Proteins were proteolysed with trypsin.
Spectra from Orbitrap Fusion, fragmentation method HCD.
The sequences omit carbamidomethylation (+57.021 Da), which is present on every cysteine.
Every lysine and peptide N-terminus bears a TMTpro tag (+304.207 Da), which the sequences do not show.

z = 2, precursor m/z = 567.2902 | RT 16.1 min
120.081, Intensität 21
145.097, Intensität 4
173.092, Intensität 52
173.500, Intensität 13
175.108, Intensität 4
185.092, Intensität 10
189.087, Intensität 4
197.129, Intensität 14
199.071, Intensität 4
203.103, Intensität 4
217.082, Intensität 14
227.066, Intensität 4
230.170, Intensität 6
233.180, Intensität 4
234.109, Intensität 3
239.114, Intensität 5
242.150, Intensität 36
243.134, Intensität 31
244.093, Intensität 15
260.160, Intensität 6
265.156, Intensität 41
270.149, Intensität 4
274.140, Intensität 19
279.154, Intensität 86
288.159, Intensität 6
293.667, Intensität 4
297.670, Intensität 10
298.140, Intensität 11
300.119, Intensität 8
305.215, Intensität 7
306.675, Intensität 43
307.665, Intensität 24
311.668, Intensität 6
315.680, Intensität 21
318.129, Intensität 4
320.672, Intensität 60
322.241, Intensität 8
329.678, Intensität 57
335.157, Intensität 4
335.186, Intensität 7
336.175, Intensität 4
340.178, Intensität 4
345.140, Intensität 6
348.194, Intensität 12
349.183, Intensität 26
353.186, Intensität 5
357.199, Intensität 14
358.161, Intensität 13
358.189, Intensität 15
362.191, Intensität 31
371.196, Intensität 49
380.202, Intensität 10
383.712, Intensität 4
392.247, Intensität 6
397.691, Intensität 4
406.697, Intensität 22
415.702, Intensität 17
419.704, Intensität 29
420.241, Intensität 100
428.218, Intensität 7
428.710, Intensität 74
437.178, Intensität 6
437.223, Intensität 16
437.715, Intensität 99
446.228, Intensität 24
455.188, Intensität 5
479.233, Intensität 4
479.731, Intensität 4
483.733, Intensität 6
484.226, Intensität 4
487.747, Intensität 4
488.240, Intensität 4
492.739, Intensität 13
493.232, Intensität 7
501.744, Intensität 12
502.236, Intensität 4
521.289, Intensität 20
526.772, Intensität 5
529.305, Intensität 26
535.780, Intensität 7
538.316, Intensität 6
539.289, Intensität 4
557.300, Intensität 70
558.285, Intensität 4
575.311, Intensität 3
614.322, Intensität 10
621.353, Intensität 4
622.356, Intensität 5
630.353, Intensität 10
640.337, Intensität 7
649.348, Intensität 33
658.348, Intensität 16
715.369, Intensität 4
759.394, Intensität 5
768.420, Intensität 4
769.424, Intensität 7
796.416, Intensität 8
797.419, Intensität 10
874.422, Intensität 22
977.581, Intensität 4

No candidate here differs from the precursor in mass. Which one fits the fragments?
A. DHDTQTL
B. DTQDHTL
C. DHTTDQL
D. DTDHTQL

Candidate C.

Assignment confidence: 98%
Peak annotations:
* 242.150 = y2-18
* 243.134 = y2-17
* 260.160 = y2
* 300.119 = TTD-18 internal
* 305.215 = tag ion
* 318.129 = TTD internal
* 345.140 = TDQ internal
* 358.161 = y3-17
* 371.196 = b4-18^2
* 380.202 = b4^2
* 392.247 = a1
* 420.241 = b1
* 428.710 = b5-18^2
* 437.715 = b5^2
* 455.188 = HTTD internal
* 492.739 = b6-18^2
* 493.232 = b6-17^2
* 501.744 = b6^2
* 529.305 = a2
* 539.289 = b2-18
* 557.300 = b2
* 558.285 = parent-18^2
* 630.353 = a3
* 640.337 = b3-18
* 658.348 = b3
* 759.394 = b4
* 874.422 = b5